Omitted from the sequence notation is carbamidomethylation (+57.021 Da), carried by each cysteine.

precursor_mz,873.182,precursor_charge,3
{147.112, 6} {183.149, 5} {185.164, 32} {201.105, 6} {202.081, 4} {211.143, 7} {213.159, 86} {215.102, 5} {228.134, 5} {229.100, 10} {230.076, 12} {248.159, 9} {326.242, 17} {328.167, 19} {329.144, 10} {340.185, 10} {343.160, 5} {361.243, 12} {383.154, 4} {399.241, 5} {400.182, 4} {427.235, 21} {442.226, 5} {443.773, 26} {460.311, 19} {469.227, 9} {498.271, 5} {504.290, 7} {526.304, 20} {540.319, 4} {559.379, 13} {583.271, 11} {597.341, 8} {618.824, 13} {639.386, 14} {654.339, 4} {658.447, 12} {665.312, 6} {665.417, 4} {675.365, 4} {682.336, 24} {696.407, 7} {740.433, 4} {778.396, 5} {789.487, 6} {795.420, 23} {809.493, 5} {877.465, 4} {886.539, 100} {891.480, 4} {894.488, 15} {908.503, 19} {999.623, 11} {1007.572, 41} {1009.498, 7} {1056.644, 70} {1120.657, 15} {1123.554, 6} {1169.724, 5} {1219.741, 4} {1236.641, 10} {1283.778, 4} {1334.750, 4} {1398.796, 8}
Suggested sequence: VLLPLEENVLVDNLGLPMVVVLTK
Reliability: 0.99
Modified residues: none
Monoisotopic mass: 2616.5176 Da
Intensity explained: 83%
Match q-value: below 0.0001
From protein: Dynein light intermediate chain (LOC116299666, A0A6P8I6Q0)
Fragment assignments: 886.539 is y8, 213.159 is b2, 1056.644 is y10, 1007.572 is b9, 185.164 is a2, 443.773 is y8(2+), 682.336 is int PLEENV, 427.235 is int PMVV, 526.304 is int PMVVV, 460.311 is y4, 328.167 is int PMV, 908.503 is b8, 326.242 is b3, 1120.657 is b10, 639.386 is int PMVVVL, 559.379 is y5, 230.076 is int DN, 361.243 is y3, 658.447 is y6, 999.623 is y9, 583.271 is int PLEEN, 229.100 is int PM, 340.185 is int PLE, 329.144 is int VDN, 469.227 is int PLEE, 248.159 is y2, 1398.796 is y13, 211.143 is int LP, 201.105 is int PM-CO, 147.112 is y1, 789.487 is y7, 215.102 is int VD, 228.134 is int NL, 1169.724 is y11, 343.160 is int ENV, 183.149 is int LP-CO, 442.226 is int LVDN, 740.433 is y14-H2O(2+), 665.417 is b6, 400.182 is int DNLG, 1283.778 is y12, 202.081 is int DN-CO, 891.480 is b8-NH3, 1334.750 is b12

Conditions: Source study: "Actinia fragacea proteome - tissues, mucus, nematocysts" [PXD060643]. This sample is of Actinia fragacea origin. Experimental condition: material: nematocysts; extract: SDT buffer protein extract, trypsin digest. The peptides come from proteins digested with trypsin. The spectra were recorded on Q Exactive HF.